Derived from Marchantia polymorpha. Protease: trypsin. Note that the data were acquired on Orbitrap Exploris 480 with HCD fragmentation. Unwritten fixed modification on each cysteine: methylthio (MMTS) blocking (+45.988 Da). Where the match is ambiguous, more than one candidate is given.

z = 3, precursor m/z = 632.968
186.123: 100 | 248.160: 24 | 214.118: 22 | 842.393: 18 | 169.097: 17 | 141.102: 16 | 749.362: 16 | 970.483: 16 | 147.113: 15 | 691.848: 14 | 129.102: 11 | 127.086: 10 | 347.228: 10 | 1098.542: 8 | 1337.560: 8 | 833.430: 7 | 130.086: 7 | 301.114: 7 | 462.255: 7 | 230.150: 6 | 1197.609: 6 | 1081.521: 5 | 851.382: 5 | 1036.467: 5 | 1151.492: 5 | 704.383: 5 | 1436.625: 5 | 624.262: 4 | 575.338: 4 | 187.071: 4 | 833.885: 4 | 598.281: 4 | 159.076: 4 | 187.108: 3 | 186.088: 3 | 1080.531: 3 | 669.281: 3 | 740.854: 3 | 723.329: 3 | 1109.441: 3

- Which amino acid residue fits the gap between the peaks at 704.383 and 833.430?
  Delta = 129.047; match: glutamate (E) (residue mass 129.043).

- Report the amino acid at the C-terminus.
  Residue: lysine (K).

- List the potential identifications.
  NVGEN[Deamidated]GQVQHEEIDVTK [very strong]

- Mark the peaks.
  {"186.123": "a2", "248.160": "y2", "214.118": "b2", "842.393": "y15 2+", "749.362": "y13 2+", "970.483": "y8", "147.113": "y1", "691.848": "y12 2+", "129.102": "y1-H2O", "347.228": "y3", "1098.542": "y9", "833.430": "y7", "130.086": "y1-NH3", "301.114": "int(N[Deamidated]GQ)", "462.255": "y4", "230.150": "y2-H2O", "1197.609": "y10", "1081.521": "y9-NH3", "704.383": "y6", "575.338": "y5", "187.071": "int(GE)", "833.885": "y15-NH3 2+", "159.076": "int(GE-CO)", "186.088": "int(GQ)", "1080.531": "y9-H2O", "740.854": "y13-NH3 2+"}